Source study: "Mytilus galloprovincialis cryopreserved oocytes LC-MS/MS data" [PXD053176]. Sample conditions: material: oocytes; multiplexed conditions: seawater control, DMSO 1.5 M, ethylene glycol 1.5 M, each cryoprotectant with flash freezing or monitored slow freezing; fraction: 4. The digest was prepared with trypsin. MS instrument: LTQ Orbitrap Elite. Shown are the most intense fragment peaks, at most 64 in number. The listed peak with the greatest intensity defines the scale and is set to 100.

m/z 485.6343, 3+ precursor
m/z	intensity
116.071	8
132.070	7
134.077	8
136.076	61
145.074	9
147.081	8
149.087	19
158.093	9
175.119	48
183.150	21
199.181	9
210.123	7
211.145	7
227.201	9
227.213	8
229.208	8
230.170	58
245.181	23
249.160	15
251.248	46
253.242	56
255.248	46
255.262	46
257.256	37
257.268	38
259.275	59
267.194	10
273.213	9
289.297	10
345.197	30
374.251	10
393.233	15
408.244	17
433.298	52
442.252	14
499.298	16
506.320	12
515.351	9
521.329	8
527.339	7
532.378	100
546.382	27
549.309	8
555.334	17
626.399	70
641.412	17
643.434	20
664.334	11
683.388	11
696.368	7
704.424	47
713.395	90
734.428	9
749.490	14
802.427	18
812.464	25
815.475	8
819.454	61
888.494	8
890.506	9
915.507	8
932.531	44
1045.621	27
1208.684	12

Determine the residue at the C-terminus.
K (lysine).

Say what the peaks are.
433.30 y2 +GK[+229.1629]; 546.38 y3 +I; 643.43 y4 +P; 158.09 b3 2+ +RTG; 499.30 b5 +AI; 713.40 b7 +VD; 812.46 b8 +V; 149.09 b3-H2O 2+; 696.37 b7-NH3; 230.17 intact tag

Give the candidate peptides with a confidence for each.
RTGAIVDVPIGK[+229.1629]
Confidence: 0.99

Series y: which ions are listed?
y2, y3 and y4.